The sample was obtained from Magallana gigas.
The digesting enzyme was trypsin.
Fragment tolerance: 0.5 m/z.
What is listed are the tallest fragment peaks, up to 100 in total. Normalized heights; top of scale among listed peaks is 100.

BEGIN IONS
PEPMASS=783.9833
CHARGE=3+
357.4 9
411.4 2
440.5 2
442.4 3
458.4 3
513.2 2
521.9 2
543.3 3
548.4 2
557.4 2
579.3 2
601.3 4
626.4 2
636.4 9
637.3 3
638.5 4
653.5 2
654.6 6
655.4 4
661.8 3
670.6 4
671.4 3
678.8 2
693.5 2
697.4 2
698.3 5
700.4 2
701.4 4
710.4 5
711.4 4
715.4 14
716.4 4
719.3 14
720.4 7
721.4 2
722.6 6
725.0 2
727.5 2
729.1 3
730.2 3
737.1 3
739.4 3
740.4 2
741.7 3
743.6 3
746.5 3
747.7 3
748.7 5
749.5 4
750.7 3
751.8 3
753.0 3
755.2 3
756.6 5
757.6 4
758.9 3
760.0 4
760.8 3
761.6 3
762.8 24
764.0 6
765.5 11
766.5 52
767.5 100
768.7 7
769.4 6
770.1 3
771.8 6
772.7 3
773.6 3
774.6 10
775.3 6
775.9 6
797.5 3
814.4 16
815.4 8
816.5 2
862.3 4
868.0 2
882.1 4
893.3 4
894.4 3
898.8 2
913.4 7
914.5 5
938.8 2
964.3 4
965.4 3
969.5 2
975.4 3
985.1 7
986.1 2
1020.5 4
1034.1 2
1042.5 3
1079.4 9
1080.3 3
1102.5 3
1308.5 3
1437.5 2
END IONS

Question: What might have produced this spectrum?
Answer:
#1 SREM(+15.99)EDEADGGDEVVNSDDHK, probability 99%

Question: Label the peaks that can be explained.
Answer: [(814.4, "y7"), (715.4, "y6"), (719.3, "b13++"), (636.4, "y12++"), (1079.4, "b9"), (815.4, "y7 isotope"), (913.4, "y8"), (914.5, "y8 isotope"), (601.3, "y5"), (716.4, "y6 isotope"), (964.3, "b8"), (893.3, "b7"), (1308.5, "b12"), (1042.5, "y9"), (965.4, "b8 isotope"), (1080.3, "b9 isotope"), (1437.5, "b13")]

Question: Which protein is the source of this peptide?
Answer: Basigin (CGI_10013707, K1Q7U7), residues 340 to 360; number of other genes with the same peptide: 2.

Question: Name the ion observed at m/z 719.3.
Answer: m/z 719.3 is identified as b13++, representing the first 13 residues (SREMEDEADGGDE), charge 2+.

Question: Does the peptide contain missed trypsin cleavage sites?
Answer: Count: 1. Location: after R2.

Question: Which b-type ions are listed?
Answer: b7, b8, b9, b12 and b13.